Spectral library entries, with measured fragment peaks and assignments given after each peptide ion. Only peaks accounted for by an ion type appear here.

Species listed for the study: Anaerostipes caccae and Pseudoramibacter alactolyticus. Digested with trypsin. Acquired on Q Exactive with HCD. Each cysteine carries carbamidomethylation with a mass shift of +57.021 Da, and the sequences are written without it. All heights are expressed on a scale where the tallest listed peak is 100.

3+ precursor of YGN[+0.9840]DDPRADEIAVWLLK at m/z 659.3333
136.0756(100) <Y immonium>
147.1129(14) <y1>
159.0914(32) <W immonium>
193.0972(11) <a2>
221.0922(14) <b2>
231.0622(4) <N[+0.9840]D internal>
260.1962(17) <y2>
346.0882(6) <N[+0.9840]DD internal>
373.2797(8) <y3>
403.1103(9) <GN[+0.9840]DD internal>
440.2237(5) <DPRA internal>
559.3596(12) <y4>
566.1719(6) <b5>
569.2667(5) <PRADE internal>
705.9083(68) <y12^2>
729.4628(4) <y6>
878.4548(4) <y15^2>
878.9564(9) <y15^2 M+1>
906.9571(26) <y16^2>
971.6025(3) <y8>
Est. probability: 0.95